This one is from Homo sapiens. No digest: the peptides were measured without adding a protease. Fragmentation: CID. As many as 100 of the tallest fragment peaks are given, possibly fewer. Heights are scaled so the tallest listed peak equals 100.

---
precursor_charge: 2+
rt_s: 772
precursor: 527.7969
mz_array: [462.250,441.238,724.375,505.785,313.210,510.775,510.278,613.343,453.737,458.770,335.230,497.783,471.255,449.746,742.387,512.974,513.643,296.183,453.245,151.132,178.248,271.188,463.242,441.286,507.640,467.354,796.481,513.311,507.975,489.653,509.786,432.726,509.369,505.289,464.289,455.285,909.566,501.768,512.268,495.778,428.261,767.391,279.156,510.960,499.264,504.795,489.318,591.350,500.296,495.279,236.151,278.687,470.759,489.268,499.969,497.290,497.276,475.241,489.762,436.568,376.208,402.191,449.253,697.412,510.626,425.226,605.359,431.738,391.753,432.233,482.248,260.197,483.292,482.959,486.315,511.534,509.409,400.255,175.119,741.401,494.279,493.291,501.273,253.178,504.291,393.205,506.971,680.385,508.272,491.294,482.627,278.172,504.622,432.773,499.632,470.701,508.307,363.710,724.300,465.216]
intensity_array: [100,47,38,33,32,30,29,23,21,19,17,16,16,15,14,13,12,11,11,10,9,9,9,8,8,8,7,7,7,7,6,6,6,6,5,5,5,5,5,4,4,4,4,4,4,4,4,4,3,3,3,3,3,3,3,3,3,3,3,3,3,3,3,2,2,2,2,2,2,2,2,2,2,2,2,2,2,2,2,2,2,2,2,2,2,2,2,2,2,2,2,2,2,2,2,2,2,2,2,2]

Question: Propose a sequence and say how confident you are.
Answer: RREPGGNRL (confidence 99%)

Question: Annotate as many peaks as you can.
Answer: 462.250 is b8²⁺ | 724.375 is y7-H2O | 313.210 is b2 | 613.343 is y6 | 453.737 is b8-NH3²⁺ | 449.746 is y8²⁺ | 742.387 is y7 | 296.183 is b2-NH3 | 453.245 is b8-H2O²⁺ | 767.391 is b7 | 499.264 is y5-NH3 | 425.226 is b3-NH3 | 482.248 is internal PGGNR

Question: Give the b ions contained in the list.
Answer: b2, b7 and b8.

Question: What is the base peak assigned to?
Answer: The peak at m/z 462.250 is the ion b8²⁺, which here means the first 8 residues (RREPGGNR), charge 2+.

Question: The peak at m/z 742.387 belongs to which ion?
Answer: Ion y7 is the peak at m/z 742.387: the last 7 residues (EPGGNRL), charge 1+.

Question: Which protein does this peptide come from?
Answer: Fatty acid synthase (FASN, P49327), residues 1461 to 1469.